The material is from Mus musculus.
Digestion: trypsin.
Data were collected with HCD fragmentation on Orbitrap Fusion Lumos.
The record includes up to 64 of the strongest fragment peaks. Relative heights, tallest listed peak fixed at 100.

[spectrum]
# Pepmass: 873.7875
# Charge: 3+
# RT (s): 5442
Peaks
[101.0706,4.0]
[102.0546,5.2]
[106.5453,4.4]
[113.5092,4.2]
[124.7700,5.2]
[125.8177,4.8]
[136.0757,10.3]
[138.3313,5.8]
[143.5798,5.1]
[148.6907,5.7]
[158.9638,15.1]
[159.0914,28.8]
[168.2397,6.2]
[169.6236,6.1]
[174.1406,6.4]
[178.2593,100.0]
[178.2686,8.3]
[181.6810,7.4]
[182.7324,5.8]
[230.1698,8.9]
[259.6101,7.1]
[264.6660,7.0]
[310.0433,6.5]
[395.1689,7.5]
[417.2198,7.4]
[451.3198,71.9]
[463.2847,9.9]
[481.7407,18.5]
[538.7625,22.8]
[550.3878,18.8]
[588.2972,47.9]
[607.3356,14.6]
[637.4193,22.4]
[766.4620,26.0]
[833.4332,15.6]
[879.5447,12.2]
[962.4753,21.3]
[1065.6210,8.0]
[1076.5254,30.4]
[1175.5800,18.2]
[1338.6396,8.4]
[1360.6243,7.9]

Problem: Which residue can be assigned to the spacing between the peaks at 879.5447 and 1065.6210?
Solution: Spacing 186.0763 -> tryptophan (W), residue mass 186.0793.

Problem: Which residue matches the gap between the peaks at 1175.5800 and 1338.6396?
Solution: Gap 163.0596: tyrosine (Y), residue mass 163.0633.

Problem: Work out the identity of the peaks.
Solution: 451.3198 -> y(1)+ +K[TMTpro], 550.3878 -> y(2)+ +V, 637.4193 -> y(3)+ +S, 766.4620 -> y(4)+ +E, 879.5447 -> y(5)+ +L, 1065.6210 -> y(6)+ +W, 463.2847 -> b(2)+ +[TMTpro]-GT, 607.3356 -> b(4)+ +SG, 833.4332 -> b(6)+ +PE, 962.4753 -> b(7)+ +E, 1076.5254 -> b(8)+ +N, 1175.5800 -> b(9)+ +V, 1338.6396 -> b(10)+ +Y, 102.0546 -> immonium E, 136.0757 -> immonium Y, 159.0914 -> immonium W

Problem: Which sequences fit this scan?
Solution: [TMTpro]-GTSGPEENVYSEWLESVK[TMTpro] 0.99

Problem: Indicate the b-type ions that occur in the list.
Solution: b2, b4, b6, b7, b8, b9 and b10.

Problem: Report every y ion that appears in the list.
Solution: y1, y2, y3, y4, y5 and y6.

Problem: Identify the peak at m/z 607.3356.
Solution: The signal at m/z 607.3356 is annotated b(4)+: the first 4 residues (GTSG), charge 1+.